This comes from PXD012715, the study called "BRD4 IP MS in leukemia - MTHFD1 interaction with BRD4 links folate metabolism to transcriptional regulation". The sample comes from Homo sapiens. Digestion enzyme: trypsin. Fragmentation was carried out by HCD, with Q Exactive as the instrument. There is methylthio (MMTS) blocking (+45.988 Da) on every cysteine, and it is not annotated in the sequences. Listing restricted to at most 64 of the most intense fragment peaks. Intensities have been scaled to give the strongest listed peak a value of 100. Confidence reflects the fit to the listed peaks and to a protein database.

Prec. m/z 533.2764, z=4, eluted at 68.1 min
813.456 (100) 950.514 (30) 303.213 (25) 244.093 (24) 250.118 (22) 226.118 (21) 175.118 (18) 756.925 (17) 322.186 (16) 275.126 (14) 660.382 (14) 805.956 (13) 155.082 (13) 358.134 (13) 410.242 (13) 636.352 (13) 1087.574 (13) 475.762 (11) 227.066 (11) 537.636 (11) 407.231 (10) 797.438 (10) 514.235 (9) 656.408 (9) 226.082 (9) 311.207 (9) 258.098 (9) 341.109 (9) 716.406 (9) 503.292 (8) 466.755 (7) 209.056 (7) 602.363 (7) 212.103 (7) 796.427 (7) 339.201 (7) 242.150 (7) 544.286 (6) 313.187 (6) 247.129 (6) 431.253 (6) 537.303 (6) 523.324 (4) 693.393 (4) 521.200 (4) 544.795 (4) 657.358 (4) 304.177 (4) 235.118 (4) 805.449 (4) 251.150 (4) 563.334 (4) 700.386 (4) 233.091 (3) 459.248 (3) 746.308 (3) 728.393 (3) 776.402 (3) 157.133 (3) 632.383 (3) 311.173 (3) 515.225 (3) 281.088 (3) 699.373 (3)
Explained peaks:
175.118  y1
303.213  y2
503.292  y4
602.363  y5
716.406  y6
813.456  y7
407.231  y7^2
950.514  y8
475.762  y8^2
1087.574  y9
544.286  y9^2
636.352  y11^2
756.925  y14^2
805.449  y15^2
537.303  y15^3
244.093  b2
358.134  b3
521.200  b4
746.308  b7
699.373  y6-17
796.427  y7-17
466.755  y8-18^2
226.082  b2-18
227.066  b2-17
341.109  b3-17
155.082  int. PG
212.103  int. PN
226.118  int. PGA
235.118  int. HP
242.150  int. GAI
247.129  int. HH-28
251.150  int. IH
275.126  int. HH
311.173  int. PNV
313.187  int. GAIA
322.186  int. AIH
339.201  int. PGAI
410.242  int. PGAIA
459.248  int. AIHH
523.324  int. PGAIAI
537.636  y15^3 isotope
Rank 1: DQNYPGAIAIHHPNVAEKR, probability 99%
Modified residues: none
Calculated monoisotopic mass: 2129.0766 Da
Mass error: -0.1 ppm
Intensity explained: 77%
Residues whose order the peaks leave open: D1-Q2, G6-A7, A9-I10, A16-E17